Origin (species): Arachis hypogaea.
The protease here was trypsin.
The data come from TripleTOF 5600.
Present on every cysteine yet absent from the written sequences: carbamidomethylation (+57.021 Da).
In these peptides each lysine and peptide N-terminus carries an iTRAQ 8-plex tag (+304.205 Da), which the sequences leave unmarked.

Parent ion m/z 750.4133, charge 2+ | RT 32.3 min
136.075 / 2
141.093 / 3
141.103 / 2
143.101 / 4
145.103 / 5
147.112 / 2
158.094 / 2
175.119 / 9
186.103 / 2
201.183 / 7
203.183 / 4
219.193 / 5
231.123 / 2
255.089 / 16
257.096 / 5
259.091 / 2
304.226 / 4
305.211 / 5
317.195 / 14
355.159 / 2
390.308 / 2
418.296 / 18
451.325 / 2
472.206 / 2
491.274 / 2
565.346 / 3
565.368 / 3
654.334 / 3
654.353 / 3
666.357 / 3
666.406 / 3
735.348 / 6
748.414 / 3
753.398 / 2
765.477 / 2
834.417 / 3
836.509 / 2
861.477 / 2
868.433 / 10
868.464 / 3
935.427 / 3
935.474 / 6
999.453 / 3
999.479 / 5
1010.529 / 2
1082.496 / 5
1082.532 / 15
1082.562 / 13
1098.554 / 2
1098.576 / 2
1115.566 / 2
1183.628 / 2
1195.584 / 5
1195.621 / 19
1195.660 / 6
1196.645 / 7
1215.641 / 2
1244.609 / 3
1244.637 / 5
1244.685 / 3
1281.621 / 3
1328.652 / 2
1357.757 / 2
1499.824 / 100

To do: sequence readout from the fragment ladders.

The precursor at m/z 750.4133, charge 2+, has a neutral mass of 1498.812 Da.

With water plus a proton (19.018) as the starting point, the y ladder from the C-terminus reads:
y1 175.119: +156.101 = R
y3 317.195: +142.076 = tentatively A + A
y ion 735.348: +418.153 = residues not identified by this step
y ion 834.417: +99.069 = V
y ion 935.474: +101.057 = T
y ion 1082.532: +147.058 = F
Delta (MH+ - last y): 417.29 = L/I with the terminal +304.21

b ions read from the N-terminal end; the starting point is a proton (1.007):
b1 418.296: +417.289 = L/I with the terminal +304.21
b2 565.368: +147.072 = F
b3 666.406: +101.038 = T
b4 765.477: +99.071 = V
b5 836.509: +71.032 = A
b ion 1183.628: +347.119 = residues not identified by this step
What is left from the last b ion to MH+ less water: 298.18 = residues not identified by this step

Combined: LFTVA{347.119}{142.076}R. These steps give only the mass of each gap. I and L are not distinguished.

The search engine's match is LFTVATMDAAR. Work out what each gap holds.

The gap of 347.119 is TMD, calculated 347.115.
The gap of 142.076 is AA, calculated 142.074.
The whole peptide comes to 1498.812 Da, against 1498.812 measured.

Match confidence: confident
What each peak is:
175.119  y(1)+
317.195  y(3)+
735.348  y(7)+
834.417  y(8)+
935.474  y(9)+
1082.532  y(10)+
418.296  b(1)+
565.368  b(2)+
666.406  b(3)+
765.477  b(4)+
836.509  b(5)+
1183.628  b(8)+
158.094  y(1)-NH3+
390.308  a(1)+
1499.824  precursor+
305.211  cleaved tag